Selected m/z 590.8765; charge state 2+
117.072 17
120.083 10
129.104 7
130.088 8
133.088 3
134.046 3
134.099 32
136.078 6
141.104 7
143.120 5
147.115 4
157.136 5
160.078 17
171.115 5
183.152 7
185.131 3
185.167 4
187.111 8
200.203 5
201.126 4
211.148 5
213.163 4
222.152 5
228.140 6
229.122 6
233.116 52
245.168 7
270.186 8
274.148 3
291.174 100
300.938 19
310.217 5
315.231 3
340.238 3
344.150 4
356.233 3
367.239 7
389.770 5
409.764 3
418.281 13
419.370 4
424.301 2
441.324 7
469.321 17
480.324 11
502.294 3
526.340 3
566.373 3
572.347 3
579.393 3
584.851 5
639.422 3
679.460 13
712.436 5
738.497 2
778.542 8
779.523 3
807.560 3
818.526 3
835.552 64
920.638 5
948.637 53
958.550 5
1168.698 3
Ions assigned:
  835.552 b8
  948.637 b9
  233.116 y2
  469.321 b4
  679.460 b6
  418.281 b8 2+
  480.324 internal-PIVGI
  270.186 internal-IVG
  367.239 internal-PIVG
  441.324 a4
  920.638 a9
  310.217 internal-PIV
  712.436 y7
  389.770 b7 2+
  566.373 b5
  818.526 b8-NH3
  409.764 b8-NH3 2+
  807.560 a8
  356.233 b3
  579.393 internal-PIVGIV
  340.238 b6 2+
  134.046 y1
  502.294 y5
Putative peptide: KLNIPIVGIVD
Confidence: very strong, 99%
Elemental formula: C55H97N13O15
Precursor mass error: +13.3 ppm
Bonds covered: 8 of 10
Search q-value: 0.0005

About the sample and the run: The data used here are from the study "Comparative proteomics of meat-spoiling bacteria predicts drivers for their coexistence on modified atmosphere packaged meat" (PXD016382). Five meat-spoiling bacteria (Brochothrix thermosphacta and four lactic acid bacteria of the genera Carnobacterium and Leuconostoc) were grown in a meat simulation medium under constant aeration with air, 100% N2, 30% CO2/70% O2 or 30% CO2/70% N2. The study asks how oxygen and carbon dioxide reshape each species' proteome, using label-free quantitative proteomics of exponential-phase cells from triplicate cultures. Recorded for this sample: material: bacterial cells; medium: meat simulation medium; time: exponential growth phase. Digestion was done with trypsin. Fragment spectra were generated by HCD and measured on Q Exactive HF-X.